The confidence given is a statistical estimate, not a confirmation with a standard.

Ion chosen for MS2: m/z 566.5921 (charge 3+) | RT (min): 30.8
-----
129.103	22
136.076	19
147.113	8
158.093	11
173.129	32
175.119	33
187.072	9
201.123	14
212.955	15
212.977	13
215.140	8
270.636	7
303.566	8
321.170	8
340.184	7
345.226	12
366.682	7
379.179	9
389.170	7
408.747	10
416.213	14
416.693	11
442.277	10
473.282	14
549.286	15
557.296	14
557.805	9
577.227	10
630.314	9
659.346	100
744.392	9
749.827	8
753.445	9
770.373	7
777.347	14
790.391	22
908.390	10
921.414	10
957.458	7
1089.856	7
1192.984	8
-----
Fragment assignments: 158.093 is y1-NH3; 173.129 is a2; 175.119 is y1; 187.072 is int EG; 201.123 is b2; 321.170 is y6-H2O^2+; 345.226 is y3; 389.170 is b7^2+; 473.282 is y4; 630.314 is b6; 659.346 is y6; 777.347 is b7; 790.391 is y7; 908.390 is b8; 921.414 is y8
Best hit: SLKEGDM[Oxidation]MMGEQVAR
How sure: very strong, 98%
Not ruled out: n/a
PTMs: oxidation on M7; Molecular formula: C67H116N20O25S3; Calculated monoisotopic mass: 1696.7583 Da; Matched intensity: 53%; Bond coverage: 8 of 14; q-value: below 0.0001; From protein: Prostaglandin reductase 1 (PTGR1, Q3SZJ4)

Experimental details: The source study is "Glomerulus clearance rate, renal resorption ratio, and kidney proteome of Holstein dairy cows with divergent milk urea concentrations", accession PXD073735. Sample origin: Bos taurus. The sample: strain: German Holstein; material: kidney cortex and medulla; medium: total mixed ration, 15% crude protein. For digestion, trypsin was used. Run on Q Exactive HF.